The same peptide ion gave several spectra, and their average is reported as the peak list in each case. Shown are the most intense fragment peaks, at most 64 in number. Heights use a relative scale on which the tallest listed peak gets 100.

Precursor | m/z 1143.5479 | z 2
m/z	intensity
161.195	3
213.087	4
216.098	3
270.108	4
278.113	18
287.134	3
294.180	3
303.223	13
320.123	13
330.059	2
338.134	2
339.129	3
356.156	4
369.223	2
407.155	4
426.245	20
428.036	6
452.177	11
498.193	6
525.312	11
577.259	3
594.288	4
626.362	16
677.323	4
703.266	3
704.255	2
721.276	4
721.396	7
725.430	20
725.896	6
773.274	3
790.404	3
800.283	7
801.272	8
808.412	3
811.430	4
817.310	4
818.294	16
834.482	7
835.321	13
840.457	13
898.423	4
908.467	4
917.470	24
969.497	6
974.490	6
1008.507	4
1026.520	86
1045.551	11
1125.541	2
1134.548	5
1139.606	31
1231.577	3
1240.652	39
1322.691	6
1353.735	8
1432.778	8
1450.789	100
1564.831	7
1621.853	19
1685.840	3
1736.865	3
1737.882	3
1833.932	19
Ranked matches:
1. SSYNPDGNPLTIGEDVTVGHK[hydroxyisobutyryl] (fairly high, 90%)
PTMs: hydroxyisobutyrylation on K21; Molecular formula: C98H152N26O37; Theoretical neutral mass: 2285.0812 Da; Bonds covered: 4 of 20; Source protein: Protein YrdA (yrdA, P0A9W9); Species: Escherichia coli
What each peak is: b(8)-NH3+ = 818.294; b(3)-H2O+ = 320.123; b(8)+ = 835.321; b(4)+ = 452.177; parent-H2O++ = 1134.548; b(8)-H2O+ = 817.310; b(7)+ = 721.276; b(7)-H2O+ = 703.266; b(7)-NH3+ = 704.255; b(3)+ = 338.134

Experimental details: Sample: Escherichia coli. MS2 fragmentation method: HCD.